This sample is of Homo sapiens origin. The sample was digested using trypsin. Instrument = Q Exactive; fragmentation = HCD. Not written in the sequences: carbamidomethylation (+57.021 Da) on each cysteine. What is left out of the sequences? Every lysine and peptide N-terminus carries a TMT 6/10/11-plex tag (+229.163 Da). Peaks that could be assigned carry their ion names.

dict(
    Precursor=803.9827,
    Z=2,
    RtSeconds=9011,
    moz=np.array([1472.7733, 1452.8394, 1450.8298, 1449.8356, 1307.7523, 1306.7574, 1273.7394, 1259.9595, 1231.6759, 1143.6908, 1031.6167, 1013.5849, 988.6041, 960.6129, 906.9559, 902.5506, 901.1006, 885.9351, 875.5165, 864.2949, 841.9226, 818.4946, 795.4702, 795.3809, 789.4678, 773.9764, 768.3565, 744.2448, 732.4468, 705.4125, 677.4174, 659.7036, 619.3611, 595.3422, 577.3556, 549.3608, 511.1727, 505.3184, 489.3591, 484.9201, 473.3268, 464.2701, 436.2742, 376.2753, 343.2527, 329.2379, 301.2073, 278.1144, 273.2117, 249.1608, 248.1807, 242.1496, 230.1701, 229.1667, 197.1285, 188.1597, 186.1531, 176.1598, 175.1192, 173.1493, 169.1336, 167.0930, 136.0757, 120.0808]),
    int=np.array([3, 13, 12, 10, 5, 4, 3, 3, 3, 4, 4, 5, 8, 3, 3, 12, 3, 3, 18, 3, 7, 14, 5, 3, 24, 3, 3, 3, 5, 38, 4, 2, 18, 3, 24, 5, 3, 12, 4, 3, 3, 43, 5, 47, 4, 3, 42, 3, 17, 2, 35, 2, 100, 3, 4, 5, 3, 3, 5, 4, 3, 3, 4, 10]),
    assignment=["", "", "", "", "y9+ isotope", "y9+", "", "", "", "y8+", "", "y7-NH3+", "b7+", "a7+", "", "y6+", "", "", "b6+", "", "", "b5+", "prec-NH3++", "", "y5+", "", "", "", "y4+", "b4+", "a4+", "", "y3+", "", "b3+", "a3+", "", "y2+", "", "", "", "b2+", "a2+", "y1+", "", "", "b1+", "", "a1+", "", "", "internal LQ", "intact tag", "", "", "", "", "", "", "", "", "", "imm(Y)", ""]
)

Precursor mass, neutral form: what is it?
First m/z − 1.00728, then × 2: 1605.951 Da.

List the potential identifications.
AYLQLGINEK
Match probability: 0.99
Runners-up: n/a

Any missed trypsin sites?
There are none.

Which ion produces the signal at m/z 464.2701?
m/z 464.2701 is assigned as b2+, that is, the first 2 residues (AY), charge 1+.

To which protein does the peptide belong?
Phosphorylase b kinase regulatory subunit beta (PHKB, Q93100), residues 537 to 546.